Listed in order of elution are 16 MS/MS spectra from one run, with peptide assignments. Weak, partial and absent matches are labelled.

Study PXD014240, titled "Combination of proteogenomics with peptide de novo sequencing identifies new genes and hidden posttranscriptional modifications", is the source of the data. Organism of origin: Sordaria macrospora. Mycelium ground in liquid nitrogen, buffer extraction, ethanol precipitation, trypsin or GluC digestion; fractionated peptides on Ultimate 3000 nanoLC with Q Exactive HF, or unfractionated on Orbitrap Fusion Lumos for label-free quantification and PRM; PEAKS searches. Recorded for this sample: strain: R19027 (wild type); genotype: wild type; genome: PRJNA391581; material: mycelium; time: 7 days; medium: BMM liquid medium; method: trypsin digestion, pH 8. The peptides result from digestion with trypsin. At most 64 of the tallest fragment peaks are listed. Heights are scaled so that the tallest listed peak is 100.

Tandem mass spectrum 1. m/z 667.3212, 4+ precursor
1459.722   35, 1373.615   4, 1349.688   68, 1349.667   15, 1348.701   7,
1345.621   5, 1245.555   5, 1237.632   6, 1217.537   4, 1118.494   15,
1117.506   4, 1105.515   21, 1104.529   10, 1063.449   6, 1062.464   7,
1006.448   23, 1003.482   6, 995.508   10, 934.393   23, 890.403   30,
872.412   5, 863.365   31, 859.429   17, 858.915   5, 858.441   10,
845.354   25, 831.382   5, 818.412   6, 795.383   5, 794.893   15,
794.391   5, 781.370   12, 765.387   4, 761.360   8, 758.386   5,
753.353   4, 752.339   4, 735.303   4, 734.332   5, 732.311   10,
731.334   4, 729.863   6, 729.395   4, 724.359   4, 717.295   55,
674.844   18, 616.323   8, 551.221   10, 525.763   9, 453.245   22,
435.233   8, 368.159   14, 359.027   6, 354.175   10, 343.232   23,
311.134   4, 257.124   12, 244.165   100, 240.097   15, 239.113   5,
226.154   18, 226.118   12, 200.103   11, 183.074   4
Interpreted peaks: 244.17 y2 +PK, 343.23 y3 +V, 616.32 y6 +SAD, 858.44 y8 +EL, 995.51 y9 +H, 1348.70 y12 +PQQ, 674.84 y12^2+, 795.38 y21^3+, 551.22 b5, 735.30 b7 +PS, 368.16 b7^2+, 863.37 b8 +Q, 934.39 b9 +A, 1062.46 b10 +Q, 226.15 y2-18, 1459.72 y13-17, 729.86 y13-18^2+, 794.39 y14-17^2+, 453.25 b5-98, 717.30 b7-18, 765.39 b8-98, 845.35 b8-18, 200.10 int. QA, 226.12 int. QP, 257.12 int. QQ, 354.18 int. QQP
Candidates, best first:
1) KGPST(ph)PSQAQQQPQQHELSADVPK, 50%
2) KGPS(ph)TPSQAQQQPQQHELSADVPK, 45%
The doubt is over which residue is modified.
Measured neutral mass: 2665.256 Da

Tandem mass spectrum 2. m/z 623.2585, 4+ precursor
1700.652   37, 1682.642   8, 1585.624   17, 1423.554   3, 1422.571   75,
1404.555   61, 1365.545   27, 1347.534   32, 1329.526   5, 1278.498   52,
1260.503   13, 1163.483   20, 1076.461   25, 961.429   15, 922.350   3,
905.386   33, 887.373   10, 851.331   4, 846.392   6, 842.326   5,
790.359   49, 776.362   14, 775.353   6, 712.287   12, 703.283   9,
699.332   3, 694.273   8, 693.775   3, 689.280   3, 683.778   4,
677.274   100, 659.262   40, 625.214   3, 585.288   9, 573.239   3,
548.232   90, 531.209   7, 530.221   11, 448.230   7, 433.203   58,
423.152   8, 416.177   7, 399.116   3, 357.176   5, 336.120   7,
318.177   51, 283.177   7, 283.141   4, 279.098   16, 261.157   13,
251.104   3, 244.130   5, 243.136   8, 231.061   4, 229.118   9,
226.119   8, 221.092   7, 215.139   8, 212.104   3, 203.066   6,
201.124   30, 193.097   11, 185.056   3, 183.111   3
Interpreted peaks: 261.16 y2 +NK, 318.18 y3 +G, 433.20 y4 +N(deam), 548.23 y5 +D, 677.27 y6 +E, 790.36 y7 +L, 905.39 y8 +D, 212.10 b3 +GPG, 448.23 b5 +VH, 585.29 b6 +H, 699.33 b7 +N, 846.39 b8 +F, 961.43 b9 +D, 1076.46 b10 +D, 1163.48 b11 +S, 1278.50 b12 +D, 1365.55 b13 +S, 1422.57 b14 +G, 1585.62 b15 +Y, 1700.65 b16 +D, 244.13 y2-17, 416.18 y4-17, 530.22 y5-18, 531.21 y5-17, 659.26 y6-18, 887.37 y8-18, 573.24 b11-18^2+, 1260.50 b12-18, 1347.53 b13-18, 1404.56 b14-18, 703.28 b14-17^2+, 1682.64 b16-18, 842.33 b16-17^2+, 185.06 int. DS-18, 193.10 int. GY-28, 201.12 int. DL-28, 203.07 int. DS, 215.14 int. LE-28, 221.09 int. GY, 229.12 int. DL, 231.06 int. DD, 243.14 int. LE, 251.10 int. YD-28, 279.10 int. YD, 336.12 int. GYD, 423.15 int. DSGY
Candidates, best first:
1) GPGVHHNFDDSDSGYDLEDN(deam)GNK, 98%
Formula: C103H144N30O43
Mass error: +1.8 ppm
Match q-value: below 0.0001
Measured neutral mass: 2489.005 Da

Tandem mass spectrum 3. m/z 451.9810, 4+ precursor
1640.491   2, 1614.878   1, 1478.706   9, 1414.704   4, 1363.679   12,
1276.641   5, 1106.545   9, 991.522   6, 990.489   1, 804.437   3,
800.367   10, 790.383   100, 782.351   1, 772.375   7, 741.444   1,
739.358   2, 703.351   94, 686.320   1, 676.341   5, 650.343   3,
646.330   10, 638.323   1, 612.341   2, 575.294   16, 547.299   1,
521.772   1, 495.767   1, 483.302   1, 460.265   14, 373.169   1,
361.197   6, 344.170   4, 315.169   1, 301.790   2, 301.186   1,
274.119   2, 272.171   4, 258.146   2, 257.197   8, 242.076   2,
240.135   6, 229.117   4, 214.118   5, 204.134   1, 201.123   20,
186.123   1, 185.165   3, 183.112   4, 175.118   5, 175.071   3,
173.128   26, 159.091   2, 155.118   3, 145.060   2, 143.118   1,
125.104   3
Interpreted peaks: 175.12 y1 +R, 272.17 y2 +P, 547.30 y4 +M(ox)K, 676.34 y5 +E, 804.44 y6 +K, 495.77 y7^2+ +W, 638.32 y10^2+ +GID, 739.36 y12^2+ +DS, 214.12 b3 +GGV, 483.30 y4-64, 612.34 y5-64, 186.12 a3, 159.09 immonium W
Candidates, best first:
1) GGVIDSGIDWKEM(ox)KPR at M+1, 90%
Formula: C78H126N22O25S
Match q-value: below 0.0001
Measured neutral mass: 1803.895 Da (M+1 peak)

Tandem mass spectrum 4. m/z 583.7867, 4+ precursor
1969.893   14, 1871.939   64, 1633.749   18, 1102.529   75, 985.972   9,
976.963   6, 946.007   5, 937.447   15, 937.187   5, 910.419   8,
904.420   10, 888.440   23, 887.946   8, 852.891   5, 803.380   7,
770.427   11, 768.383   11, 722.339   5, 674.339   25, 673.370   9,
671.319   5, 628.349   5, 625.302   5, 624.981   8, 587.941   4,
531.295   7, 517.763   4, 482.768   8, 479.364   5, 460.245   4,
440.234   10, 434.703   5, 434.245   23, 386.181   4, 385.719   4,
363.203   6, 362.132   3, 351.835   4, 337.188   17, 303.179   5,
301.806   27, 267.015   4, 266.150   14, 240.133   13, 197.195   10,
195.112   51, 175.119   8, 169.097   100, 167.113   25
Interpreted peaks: 175.12 y1 +R, 303.18 y2 +Q, 440.23 y3 +H, 674.34 y5 +SF, 803.38 y6 +E, 904.42 y7 +T, 1102.53 y9 +PT, 1633.75 y13, 852.89 y14^2+ +A, 1969.89 y17 +PPA, 169.10 b2 +AP, 266.15 b3 +P, 363.20 b4 +P, 628.35 b7 +PPA, 768.38 y13-98^2+, 887.95 y16-98^2+, 1871.94 y17-98, 976.96 y17-17^2+, 195.11 int. PP, 240.13 int. PAA, 337.19 int. PPAA, 531.30 int. PPPPAA
Candidates, best first:
1) APPPPPAAPPRT(ph)PTTESFHQR, 90%
Formula: C101H155N30O32P
Mass error: +0.7 ppm
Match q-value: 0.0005
Measured neutral mass: 2331.118 Da

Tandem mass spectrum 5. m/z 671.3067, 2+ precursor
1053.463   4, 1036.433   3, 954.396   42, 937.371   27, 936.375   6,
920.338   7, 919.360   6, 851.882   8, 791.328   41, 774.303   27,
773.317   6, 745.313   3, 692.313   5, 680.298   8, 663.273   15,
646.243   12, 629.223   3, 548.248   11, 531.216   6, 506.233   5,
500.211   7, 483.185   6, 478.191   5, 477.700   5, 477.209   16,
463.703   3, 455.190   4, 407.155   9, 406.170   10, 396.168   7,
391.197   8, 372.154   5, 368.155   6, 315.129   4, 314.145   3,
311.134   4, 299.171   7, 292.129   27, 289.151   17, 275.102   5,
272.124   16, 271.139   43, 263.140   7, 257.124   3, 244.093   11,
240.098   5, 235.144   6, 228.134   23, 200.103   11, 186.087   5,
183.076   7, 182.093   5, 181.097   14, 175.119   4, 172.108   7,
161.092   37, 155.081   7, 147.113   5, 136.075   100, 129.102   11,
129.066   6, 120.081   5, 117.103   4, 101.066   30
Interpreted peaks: 161.09 y2 +AA, 289.15 y3 +Q, 292.13 b2 +YQ, 406.17 b3 +N, 477.21 b4 +A, 548.25 b5 +A, 663.27 b6 +D, 791.33 b7 +Q, 954.40 b8 +Y, 1053.46 b9 +V, 271.14 y3-18, 272.12 y3-17, 275.10 b2-17, 531.22 b5-17, 646.24 b6-17, 773.32 b7-18, 774.30 b7-17, 936.38 b8-18, 937.37 b8-17, 1036.43 b9-17, 172.11 int. QA-28, 186.09 int. NA, 200.10 int. QA, 228.13 int. VQ, 235.14 int. YV-28, 244.09 int. DQ, 257.12 int. NAA, 263.14 int. YV, 299.17 int. VQA, 314.15 int. QNA, 315.13 int. ADQ, 372.15 int. NAAD, 391.20 int. QYV, 407.16 int. DQY, 478.19 int. ADQY, 136.08 immonium Y
Candidates, best first:
1) YQNAADQYVQAA, 99%
Formula: C58H84N16O21
Mass error: -0.6 ppm
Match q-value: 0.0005
Measured neutral mass: 1340.599 Da
Termini: one end was not made by the enzyme

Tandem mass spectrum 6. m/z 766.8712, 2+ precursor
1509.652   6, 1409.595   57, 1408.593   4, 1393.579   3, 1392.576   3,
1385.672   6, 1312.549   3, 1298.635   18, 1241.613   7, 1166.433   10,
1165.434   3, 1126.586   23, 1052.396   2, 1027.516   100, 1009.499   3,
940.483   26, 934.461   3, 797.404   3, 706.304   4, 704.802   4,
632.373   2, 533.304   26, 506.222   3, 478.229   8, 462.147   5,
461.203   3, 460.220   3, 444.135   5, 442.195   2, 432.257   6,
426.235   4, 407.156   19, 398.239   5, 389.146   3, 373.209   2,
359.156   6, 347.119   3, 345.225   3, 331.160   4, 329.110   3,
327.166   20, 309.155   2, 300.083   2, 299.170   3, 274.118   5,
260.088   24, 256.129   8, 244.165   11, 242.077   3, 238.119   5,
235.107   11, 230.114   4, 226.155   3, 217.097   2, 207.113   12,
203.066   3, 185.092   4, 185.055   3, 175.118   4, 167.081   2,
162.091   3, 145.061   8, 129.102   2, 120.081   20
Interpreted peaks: 175.12 y1 +R, 345.23 y3 +GL, 432.26 y4 +S, 533.30 y5 +T, 632.37 y6 +V, 940.48 y10, 1027.52 y11 +S, 1126.59 y12 +V, 1241.61 y13 +D, 1298.64 y14 +G, 1385.67 y15 +S, 235.11 b2 +FS, 407.16 b4 +GD, 506.22 b5 +V, 1009.50 y11-18, 217.10 b2-18, 274.12 b3-18, 389.15 b4-18, 207.11 a2, 478.23 a5, 145.06 int. SG, 185.06 int. SN(-nh3), 242.08 int. SN(-nh3)G, 260.09 int. SGD, 359.16 int. SGDV, 120.08 immonium F
Candidates, best first:
1) FSGDVSN(-nh3)GPGVTSGLR, 70%
Measured neutral mass: 1531.728 Da

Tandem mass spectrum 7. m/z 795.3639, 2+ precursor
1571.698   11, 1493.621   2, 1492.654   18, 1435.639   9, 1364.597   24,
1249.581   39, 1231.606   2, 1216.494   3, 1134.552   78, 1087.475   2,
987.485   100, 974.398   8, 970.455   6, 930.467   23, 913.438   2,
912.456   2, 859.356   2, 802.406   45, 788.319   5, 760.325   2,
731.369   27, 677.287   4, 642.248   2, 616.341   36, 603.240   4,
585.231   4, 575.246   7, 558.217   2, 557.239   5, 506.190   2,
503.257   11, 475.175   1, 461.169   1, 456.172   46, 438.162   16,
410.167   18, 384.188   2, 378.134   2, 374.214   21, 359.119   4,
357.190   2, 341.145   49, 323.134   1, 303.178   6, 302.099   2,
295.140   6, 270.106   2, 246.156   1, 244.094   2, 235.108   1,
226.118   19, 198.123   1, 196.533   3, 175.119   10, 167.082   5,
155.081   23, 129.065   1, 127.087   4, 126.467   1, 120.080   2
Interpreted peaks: 175.12 y1 +R, 246.16 y2 +A, 303.18 y3 +G, 374.21 y4 +A, 503.26 y5 +E, 616.34 y6 +L, 731.37 y7 +D, 802.41 y8 +A, 930.47 y9 +Q, 987.49 y10 +G, 1134.55 y11 +F, 1249.58 y12 +D, 1364.60 y13 +D, 1435.64 y14 +A, 1492.65 y15 +G, 155.08 b2 +PG, 226.12 b3 +A, 341.15 b4 +D, 456.17 b5 +D, 603.24 b6 +F, 788.32 b8 +GQ, 859.36 b9 +A, 1087.48 b11 +DL, 357.19 y4-17, 912.46 y9-18, 913.44 y9-17, 970.46 y10-17, 323.13 b4-18, 438.16 b5-18, 585.23 b6-18, 642.25 b7-18, 127.09 a2, 198.12 a3, 575.25 a6, 760.33 a8, 129.07 int. GA, 244.09 int. GAD, 302.10 int. ADD, 359.12 int. GADD, 120.08 immonium F
Candidates, best first:
1) PGADDFGQADLEAGAR, 99%
Formula: C66H100N20O26
Mass error: +0.9 ppm
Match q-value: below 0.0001
Measured neutral mass: 1588.713 Da
Termini: one end was not made by the enzyme

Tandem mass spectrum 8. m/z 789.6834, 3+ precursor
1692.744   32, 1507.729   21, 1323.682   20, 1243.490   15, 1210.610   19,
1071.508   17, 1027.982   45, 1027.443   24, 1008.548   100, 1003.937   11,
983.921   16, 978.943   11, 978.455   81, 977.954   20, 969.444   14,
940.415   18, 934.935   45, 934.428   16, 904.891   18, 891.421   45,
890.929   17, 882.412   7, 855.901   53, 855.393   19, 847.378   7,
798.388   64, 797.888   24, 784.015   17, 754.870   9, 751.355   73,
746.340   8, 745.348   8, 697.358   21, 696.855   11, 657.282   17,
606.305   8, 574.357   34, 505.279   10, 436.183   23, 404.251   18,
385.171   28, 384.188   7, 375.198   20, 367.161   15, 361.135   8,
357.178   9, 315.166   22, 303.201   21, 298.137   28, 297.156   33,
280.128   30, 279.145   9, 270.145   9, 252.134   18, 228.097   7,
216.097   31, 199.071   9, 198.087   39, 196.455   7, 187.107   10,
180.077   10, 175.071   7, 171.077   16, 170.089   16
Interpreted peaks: 303.20 y3 +GVK, 404.25 y4 +T, 574.36 y6 +GL, 1008.55 y9 +YRD, 1210.61 y11 +SD, 1323.68 y12 +L, 1692.74 y15 +SDS(ph), 216.10 b2 +QS, 315.17 b3 +V, 696.86 y13-98^2+, 1507.73 y14-98, 797.89 y15-98^2+, 855.39 y16-98^2+, 890.93 y17-98^2+, 934.43 y18-98^2+, 977.95 y19-98^2+, 198.09 b2-18, 199.07 b2-17, 297.16 b3-18, 298.14 b3-17, 384.19 b4-18, 385.17 b4-17, 657.28 b7-18, 983.92 b19-98^2+, 784.02 precursor-17^3+, 175.07 int. SS, 187.11 int. SV, 361.14 int. SSAD
Candidates, best first:
1) QSVSSADSDS(ph)LSDYRDGLTGVK, 90%
2) QSVSSADS(ph)DSLSDYRDGLTGVK, 5%
The doubt is over which residue is modified.
Formula: C93H152N27O43P
Mass error: +0.4 ppm
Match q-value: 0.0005
Measured neutral mass: 2366.028 Da

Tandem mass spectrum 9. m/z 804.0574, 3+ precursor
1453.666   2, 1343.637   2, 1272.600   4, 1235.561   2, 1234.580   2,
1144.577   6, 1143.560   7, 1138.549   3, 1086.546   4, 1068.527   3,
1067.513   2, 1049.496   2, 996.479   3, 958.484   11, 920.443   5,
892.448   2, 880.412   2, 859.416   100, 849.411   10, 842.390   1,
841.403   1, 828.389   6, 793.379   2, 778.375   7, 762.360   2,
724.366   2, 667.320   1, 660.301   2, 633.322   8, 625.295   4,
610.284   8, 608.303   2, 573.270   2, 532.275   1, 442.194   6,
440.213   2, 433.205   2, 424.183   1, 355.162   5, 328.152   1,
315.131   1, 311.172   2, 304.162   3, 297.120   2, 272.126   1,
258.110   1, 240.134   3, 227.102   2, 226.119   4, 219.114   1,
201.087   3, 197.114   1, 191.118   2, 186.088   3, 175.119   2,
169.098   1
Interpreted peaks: 175.12 y1 +R, 304.16 y2 +E, 880.41 y7, 258.11 b3 +DAA, 355.16 b4 +P, 442.19 b5 +S, 625.30 y11-17^2+, 424.18 b5-18, 849.41 b17-17^2+
Candidates, best first:
1) DAAPSTSQTRKSLDAANLDYER at M+1, 50%
2) DAAPSTSQ(deam)TRKSLDAANLDYER, 15%
Deamidation and a 13C precursor both add about 1 Da.
Measured neutral mass: 2409.150 Da (M+1 peak)

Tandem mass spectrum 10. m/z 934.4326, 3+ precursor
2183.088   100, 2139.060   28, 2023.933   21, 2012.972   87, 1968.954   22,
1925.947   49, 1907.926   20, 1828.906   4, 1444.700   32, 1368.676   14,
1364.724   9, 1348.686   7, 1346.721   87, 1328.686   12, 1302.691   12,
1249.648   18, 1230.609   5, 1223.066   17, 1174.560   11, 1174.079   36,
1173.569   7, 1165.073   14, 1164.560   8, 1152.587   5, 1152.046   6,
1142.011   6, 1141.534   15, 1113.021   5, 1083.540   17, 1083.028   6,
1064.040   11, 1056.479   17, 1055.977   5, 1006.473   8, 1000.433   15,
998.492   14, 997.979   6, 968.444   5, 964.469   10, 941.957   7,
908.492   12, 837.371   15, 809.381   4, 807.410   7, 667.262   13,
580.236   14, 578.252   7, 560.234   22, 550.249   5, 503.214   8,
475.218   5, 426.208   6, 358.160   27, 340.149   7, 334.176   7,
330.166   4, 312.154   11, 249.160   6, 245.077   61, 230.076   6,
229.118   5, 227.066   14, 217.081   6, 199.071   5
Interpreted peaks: 1006.47 y9, 1444.70 y13, 2023.93 y18, 1055.98 y19^2+ +S, 245.08 b2 +ED, 358.16 b3 +I, 578.25 b5 +YG, 908.49 y9-98, 1346.72 y13-98, 1828.91 y17-98, 1925.95 y18-98, 2012.97 y19-98, 2183.09 y21-98, 1173.57 y22-98^2+, 227.07 b2-18, 340.15 b3-18, 503.21 b4-18, 560.23 b5-18, 217.08 a2, 330.17 a3, 550.25 a5, 229.12 int. DI, 334.18 int. IYG, 580.24 int. PTDEH
Candidates, best first:
1) EDIYGLSPTDEHPPPFPPRPTSS(ph)GK, 40%
2) EDIYGLSPTDEHPPPFPPRPTS(ph)SGK, 30%
3) EDIYGLSPTDEHPPPFPPRPT(ph)SSGK, 15%
The doubt is over which residue is modified.
Measured neutral mass: 2800.276 Da

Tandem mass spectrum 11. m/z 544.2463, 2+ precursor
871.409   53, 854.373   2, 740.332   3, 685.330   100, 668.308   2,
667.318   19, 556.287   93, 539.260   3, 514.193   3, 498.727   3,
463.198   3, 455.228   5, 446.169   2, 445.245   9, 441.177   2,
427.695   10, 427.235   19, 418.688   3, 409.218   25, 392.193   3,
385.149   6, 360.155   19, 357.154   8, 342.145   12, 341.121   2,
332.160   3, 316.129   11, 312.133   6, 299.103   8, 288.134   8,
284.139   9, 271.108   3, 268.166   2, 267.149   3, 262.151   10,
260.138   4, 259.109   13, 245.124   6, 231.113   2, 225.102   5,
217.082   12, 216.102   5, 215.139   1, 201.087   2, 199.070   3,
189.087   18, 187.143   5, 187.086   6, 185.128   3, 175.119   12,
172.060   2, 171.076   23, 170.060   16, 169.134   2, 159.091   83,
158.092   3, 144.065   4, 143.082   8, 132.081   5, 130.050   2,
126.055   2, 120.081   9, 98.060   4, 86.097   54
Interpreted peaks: 175.12 y1 +R, 262.15 y2 +S, 409.22 y3 +F, 556.29 y4 +F, 685.33 y5 +E, 871.41 y6 +W, 217.08 b2 +N(deam)T, 158.09 y1-17, 245.12 y2-17, 392.19 y3-17, 539.26 y4-17, 667.32 y5-18, 668.31 y5-17, 427.70 y6-17^2+, 199.07 b2-18, 385.15 b3-18, 514.19 b4-18, 189.09 a2, 260.14 int. TW-28, 288.13 int. TW, 316.13 int. WE, 463.20 int. WEF, 120.08 immonium F, 159.09 immonium W
Candidates, best first:
1) N(deam)TWEFFSR, 98%
Formula: C51H66N12O15
Mass error: +0.9 ppm
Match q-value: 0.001
Measured neutral mass: 1086.478 Da

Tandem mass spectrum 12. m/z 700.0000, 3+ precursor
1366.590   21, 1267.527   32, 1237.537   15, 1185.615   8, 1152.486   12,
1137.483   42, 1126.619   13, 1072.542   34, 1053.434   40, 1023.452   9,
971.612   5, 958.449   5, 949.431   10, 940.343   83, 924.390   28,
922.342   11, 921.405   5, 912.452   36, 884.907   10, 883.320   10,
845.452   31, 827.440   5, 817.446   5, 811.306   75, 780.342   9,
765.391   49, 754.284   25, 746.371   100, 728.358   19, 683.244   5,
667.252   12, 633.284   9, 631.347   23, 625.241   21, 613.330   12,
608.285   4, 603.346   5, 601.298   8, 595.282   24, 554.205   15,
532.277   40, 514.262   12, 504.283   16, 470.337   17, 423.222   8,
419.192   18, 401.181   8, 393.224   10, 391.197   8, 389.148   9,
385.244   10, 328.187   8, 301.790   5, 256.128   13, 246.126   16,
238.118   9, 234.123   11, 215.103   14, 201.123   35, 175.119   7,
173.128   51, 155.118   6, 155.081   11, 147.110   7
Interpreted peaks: 147.11 y1 +K, 683.24 y3 +C(gsh)Q, 754.28 y4 +A, 883.32 y5 +E, 940.34 y6 +G, 1053.43 y7 +L, 1152.49 y8 +V, 1267.53 y9 +D, 1366.59 y10 +V, 949.43 y15^2+, 201.12 b2 +VT, 922.34 y6-18, 601.30 b6-18, 173.13 a2, 238.12 int. TPG-18, 256.13 int. TPG, 328.19 int. LVD, 419.19 int. PGTY, 532.28 int. PGTYL
Candidates, best first:
1) VTPGTYLVDVLGEAC(gsh)QK, 85%
Formula: C89H144N22O32S2
Mass error: +1.1 ppm
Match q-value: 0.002
Measured neutral mass: 2096.978 Da

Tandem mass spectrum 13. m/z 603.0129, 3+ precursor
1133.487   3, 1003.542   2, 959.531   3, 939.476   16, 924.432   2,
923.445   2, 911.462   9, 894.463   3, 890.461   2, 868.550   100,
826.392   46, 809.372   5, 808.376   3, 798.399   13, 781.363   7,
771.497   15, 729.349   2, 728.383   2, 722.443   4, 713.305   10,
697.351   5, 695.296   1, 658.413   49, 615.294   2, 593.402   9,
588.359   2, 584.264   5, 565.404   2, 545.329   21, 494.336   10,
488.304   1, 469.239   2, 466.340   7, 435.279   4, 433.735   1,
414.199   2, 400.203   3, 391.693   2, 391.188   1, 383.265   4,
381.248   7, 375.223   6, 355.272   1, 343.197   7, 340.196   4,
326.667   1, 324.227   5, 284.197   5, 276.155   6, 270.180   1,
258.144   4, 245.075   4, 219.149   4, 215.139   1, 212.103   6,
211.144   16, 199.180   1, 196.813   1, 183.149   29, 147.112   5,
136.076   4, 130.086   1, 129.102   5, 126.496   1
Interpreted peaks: 147.11 y1 +K, 276.16 y2 +E, 375.22 y3 +V, 488.30 y4 +L, 545.33 y5 +G, 658.41 y6 +L, 771.50 y7 +I, 868.55 y8 +P, 212.10 b2 +PN, 340.20 b3 +K, 469.24 b4 +E, 584.26 b5 +D, 713.31 b6 +E, 826.39 b7 +L, 939.48 b8 +L, 129.10 y1-18, 130.09 y1-17, 258.14 y2-18, 695.30 b6-18, 808.38 b7-18, 809.37 b7-17, 798.40 a7, 183.15 int. LP-28, 211.14 int. LP, 245.08 int. ED, 270.18 int. GLV, 284.20 int. ILG, 324.23 int. LLP, 381.25 int. PILG, 383.27 int. LGLV, 494.34 int. PILGL, 593.40 int. PILGLV
Candidates, best first:
1) PNKEDELLPILGLVEK, 99%
Formula: C82H139N19O26
Mass error: +1.7 ppm
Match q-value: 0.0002
Measured neutral mass: 1806.017 Da
Termini: one end was not made by the enzyme

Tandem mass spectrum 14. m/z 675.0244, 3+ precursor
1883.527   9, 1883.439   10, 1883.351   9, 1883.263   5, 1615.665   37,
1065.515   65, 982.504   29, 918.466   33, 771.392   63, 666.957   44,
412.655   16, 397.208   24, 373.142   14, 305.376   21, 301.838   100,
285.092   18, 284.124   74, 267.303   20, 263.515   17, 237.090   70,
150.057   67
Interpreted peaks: 150.06 y1 +M, 237.09 y2 +S, 771.39 b7, 918.47 b8 +F, 1065.52 b9 +F, 284.12 int. PAD, 397.21 int. PADL
Candidates, best first:
1) KIEGSQQFFPADLVLLSM, 90%
Formula: C93H147N21O27S
Mass error: +0.9 ppm
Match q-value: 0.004
Measured neutral mass: 2022.051 Da
Termini: one end was not made by the enzyme

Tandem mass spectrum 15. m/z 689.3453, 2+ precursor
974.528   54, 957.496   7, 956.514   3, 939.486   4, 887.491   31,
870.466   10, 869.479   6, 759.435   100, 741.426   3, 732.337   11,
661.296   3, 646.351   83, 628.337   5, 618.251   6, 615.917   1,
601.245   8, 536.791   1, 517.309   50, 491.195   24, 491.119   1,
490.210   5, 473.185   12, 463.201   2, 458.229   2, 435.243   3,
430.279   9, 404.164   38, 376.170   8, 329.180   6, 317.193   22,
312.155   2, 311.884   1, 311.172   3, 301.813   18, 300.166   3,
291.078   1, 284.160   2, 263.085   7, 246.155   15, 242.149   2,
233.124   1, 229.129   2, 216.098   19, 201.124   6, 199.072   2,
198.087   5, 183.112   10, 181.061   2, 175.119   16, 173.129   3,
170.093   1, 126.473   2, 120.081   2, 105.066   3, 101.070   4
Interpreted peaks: 175.12 y1 +R, 246.16 y2 +A, 317.19 y3 +A, 430.28 y4 +L, 517.31 y5 +S, 646.35 y6 +E, 759.44 y7 +L, 887.49 y8 +Q, 974.53 y9 +S, 291.08 b2 +C(pyrocam)F, 404.16 b3 +L, 491.20 b4 +S, 732.34 b6 +QL, 229.13 y2-17, 300.17 y3-17, 628.34 y6-18, 741.43 y7-18, 869.48 y8-18, 870.47 y8-17, 435.24 y8-18^2+, 956.51 y9-18, 957.50 y9-17, 473.19 b4-18, 601.25 b5-18, 263.09 a2, 376.17 a3, 463.20 a4, 173.13 int. LS-28, 183.11 int. LS-18, 198.09 int. SQ-18, 201.12 int. LS, 216.10 int. SQ, 242.15 int. QL, 311.17 int. LSQ-18, 329.18 int. LSQ, 101.07 immonium Q, 120.08 immonium F
Candidates, best first:
1) C(pyrocam)FLSQLESLAAR, 75%
Measured neutral mass: 1376.676 Da

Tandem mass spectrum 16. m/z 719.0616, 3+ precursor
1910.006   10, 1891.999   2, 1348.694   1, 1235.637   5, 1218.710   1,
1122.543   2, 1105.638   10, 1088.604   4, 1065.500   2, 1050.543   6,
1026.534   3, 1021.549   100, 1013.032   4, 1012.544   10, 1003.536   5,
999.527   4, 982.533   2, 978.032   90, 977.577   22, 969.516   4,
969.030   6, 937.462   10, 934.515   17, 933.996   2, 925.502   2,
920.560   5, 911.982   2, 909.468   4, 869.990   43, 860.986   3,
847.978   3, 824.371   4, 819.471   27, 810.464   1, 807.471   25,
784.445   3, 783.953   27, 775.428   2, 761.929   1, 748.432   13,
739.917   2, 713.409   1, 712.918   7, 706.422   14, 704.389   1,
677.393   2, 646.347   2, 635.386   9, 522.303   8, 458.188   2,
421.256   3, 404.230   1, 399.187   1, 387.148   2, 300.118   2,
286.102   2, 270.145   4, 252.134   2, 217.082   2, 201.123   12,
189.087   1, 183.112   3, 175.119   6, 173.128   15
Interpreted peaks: no ion series assigned
Candidates, best first: unassigned
Measured neutral mass: 2154.163 Da